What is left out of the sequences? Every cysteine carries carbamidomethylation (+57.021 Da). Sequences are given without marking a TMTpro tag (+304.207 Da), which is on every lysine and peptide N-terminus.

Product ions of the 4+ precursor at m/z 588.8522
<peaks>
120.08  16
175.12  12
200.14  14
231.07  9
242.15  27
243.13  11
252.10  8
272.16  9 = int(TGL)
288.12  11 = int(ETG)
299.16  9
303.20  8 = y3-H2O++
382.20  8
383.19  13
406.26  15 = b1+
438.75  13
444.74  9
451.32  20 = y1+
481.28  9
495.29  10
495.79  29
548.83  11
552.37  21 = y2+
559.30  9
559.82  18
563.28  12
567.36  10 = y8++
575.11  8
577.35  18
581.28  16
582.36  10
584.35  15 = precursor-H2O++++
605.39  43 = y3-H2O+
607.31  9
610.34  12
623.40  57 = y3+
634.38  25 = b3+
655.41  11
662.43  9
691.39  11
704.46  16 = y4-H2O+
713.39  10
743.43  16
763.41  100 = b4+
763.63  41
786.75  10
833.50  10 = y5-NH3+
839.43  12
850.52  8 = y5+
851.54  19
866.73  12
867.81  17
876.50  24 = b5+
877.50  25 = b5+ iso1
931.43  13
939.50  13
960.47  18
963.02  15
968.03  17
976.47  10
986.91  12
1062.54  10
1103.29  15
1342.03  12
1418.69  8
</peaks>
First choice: TVEELLETGLIQVATK, probability 0.99
Modified residues: only the fixed ones
Formula: C93[13C]14H184N20[15N]4O33
Theoretical neutral mass: 2351.3809 Da
Bond coverage: 9 of 15
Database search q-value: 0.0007
From protein: Kinectin (KTN1, Q86UP2)
Observed mass: 2351.380 Da

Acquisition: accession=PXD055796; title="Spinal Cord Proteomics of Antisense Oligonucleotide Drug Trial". organism=Homo sapiens. The sample: run type: fraction series; material: spinal cord tissue; extract: high-pH reversed-phase peptide fraction; fraction: 05. The enzyme used for digestion was trypsin. Measured on Orbitrap Astral (HCD).